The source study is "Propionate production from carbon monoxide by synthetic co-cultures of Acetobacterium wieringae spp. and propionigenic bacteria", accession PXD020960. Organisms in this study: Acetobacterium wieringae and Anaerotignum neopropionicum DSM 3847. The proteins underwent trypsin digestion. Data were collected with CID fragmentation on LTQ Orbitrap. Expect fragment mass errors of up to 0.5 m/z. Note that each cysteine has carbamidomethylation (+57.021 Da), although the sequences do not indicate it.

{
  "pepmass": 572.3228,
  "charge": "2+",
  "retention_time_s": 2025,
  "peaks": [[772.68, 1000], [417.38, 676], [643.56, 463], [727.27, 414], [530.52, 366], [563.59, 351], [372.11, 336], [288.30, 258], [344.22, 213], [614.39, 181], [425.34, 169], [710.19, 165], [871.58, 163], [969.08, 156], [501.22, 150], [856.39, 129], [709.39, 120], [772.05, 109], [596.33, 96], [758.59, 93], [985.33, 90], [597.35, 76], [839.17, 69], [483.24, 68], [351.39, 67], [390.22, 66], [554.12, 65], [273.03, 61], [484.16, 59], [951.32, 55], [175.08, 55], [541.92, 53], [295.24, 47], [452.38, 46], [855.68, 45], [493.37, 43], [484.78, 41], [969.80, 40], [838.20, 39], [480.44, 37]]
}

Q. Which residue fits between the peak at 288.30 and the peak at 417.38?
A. Gap 129.08: glutamate (E), residue mass 129.04.

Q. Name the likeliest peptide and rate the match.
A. ASNVELLEIR (0.99)

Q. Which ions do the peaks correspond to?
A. 175.08 -> y1, 273.03 -> b3, 288.30 -> y2, 344.22 -> a4, 372.11 -> b4, 417.38 -> y3, 483.24 -> b5-H2O, 493.37 -> y8++, 501.22 -> b5, 530.52 -> y4, 563.59 -> p-H2O++, 596.33 -> b6-H2O, 614.39 -> b6, 643.56 -> y5, 709.39 -> b7-H2O, 727.27 -> b7, 772.68 -> y6, 856.39 -> b8, 871.58 -> y7, 985.33 -> y8

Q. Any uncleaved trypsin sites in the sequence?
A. No missed sites.

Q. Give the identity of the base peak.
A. The ion at m/z 772.68 is y6, corresponding to the last 6 residues (ELLEIR), charge 1+.

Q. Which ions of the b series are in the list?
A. b3, b4, b5, b6, b7 and b8.